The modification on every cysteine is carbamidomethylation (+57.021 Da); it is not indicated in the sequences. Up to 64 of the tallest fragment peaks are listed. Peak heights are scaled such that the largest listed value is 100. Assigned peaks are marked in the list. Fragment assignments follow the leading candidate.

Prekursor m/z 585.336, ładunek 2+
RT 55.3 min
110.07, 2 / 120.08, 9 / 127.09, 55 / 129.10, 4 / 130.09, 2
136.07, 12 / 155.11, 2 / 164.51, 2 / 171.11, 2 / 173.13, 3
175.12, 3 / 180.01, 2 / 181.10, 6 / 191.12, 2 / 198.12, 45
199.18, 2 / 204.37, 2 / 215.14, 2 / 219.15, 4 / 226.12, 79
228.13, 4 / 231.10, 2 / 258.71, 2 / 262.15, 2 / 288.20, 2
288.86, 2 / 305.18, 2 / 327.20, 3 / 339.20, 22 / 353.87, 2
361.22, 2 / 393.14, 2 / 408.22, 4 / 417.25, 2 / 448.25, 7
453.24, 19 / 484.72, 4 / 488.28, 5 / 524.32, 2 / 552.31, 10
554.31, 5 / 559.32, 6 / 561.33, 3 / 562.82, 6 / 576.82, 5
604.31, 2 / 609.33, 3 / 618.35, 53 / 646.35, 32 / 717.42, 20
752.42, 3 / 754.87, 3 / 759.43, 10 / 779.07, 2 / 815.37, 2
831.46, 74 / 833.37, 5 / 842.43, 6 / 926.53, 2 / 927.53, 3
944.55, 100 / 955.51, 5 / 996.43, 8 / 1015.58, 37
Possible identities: unassigned
Observed mass: 1168.657 Da

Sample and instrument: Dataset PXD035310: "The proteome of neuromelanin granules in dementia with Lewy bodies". Species sampled: Homo sapiens. Digestion of the proteins employed trypsin. Tandem mass spectra were obtained on Orbitrap Fusion Lumos by means of HCD fragmentation.